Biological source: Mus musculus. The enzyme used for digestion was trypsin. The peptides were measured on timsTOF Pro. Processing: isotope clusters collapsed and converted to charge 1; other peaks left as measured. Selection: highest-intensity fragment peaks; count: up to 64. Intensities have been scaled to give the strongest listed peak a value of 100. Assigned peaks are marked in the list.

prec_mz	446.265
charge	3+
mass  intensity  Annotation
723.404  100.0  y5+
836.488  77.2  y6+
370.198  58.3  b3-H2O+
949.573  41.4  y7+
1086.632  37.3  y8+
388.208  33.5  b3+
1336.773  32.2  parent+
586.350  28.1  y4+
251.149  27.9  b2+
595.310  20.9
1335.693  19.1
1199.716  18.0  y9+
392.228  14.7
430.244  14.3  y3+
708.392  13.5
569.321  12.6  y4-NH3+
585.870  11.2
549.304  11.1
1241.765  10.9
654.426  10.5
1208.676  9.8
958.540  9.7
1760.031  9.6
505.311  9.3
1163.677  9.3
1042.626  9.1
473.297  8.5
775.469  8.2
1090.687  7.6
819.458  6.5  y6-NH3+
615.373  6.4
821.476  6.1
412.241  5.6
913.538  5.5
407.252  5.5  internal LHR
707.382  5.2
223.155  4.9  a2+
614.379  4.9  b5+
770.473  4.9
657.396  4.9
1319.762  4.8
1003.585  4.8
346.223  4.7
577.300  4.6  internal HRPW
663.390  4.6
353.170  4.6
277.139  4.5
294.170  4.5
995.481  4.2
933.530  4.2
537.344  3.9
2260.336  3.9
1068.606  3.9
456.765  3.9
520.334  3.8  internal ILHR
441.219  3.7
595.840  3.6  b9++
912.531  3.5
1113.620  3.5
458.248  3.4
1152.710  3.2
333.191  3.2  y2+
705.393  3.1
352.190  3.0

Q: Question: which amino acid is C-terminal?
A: Lysine, i.e. K.

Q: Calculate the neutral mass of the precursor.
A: Subtract 1.00728 from the m/z and multiply the result by 3: 1335.773 Da.

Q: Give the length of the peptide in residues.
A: Number of residues: 10.

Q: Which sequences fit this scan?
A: HLHILHRPWK (confident)

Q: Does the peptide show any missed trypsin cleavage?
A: None were missed.

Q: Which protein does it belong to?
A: Zinc finger protein 219 (Znf219, Q6IQX8), residues 185 to 194; the same sequence is also encoded elsewhere (other genes: 1).

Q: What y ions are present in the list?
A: y2, y3, y4, y5, y6, y7, y8 and y9.

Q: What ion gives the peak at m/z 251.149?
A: The signal at m/z 251.149 corresponds to b2+, namely the first 2 residues (HL), charge 1+.